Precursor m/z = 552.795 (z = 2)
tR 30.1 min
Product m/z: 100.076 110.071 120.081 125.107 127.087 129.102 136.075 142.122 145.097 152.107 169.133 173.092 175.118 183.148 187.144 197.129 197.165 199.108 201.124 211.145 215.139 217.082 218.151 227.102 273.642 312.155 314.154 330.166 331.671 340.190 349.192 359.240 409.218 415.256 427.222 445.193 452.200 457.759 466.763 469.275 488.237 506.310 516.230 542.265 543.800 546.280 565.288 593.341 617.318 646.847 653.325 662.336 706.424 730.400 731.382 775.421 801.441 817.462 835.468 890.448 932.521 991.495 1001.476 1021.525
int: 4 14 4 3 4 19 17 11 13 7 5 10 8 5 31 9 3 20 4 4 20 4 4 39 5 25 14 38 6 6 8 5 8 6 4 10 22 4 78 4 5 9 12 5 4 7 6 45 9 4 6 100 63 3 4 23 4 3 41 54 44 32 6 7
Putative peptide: LTDLPICMAK [firm, 99%]
Monoisotopic mass: 1103.5719 Da; Matched intensity: 44%; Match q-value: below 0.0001; Source protein: Formate--tetrahydrofolate ligase (fhs, B2UN63); Taxon: Akkermansia muciniphila; Observed mass: 1103.575 Da
Peak assignments: 129.102 = y1-H2O | 187.144 = a2 | 197.129 = b2-H2O | 201.124 = y2-NH3 | 215.139 = b2 | 218.151 = y2 | 312.155 = b3-H2O | 314.154 = internal PIC | 330.166 = b3 | 331.671 = y6++ | 349.192 = y3 | 427.222 = internal TDLP | 445.193 = internal PICM | 452.200 = y4 | 516.230 = internal PICMA | 565.288 = y5 | 662.336 = y6 | 775.421 = y7 | 890.448 = y8 | 991.495 = y9

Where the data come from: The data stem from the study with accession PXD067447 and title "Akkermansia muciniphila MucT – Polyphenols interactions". Derived from Akkermansia muciniphila ATCC BAA-835. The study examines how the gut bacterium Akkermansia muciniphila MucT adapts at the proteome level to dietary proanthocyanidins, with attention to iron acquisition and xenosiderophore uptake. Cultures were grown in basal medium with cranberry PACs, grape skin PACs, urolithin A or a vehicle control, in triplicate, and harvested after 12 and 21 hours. Experimental condition: strain: MucT (ATCC BAA-835); material: cells; medium: basal medium; treatment: vehicle control; time: 21 h. The protease here was trypsin. Fragmentation was carried out by HCD, with Orbitrap Exploris 480 as the instrument.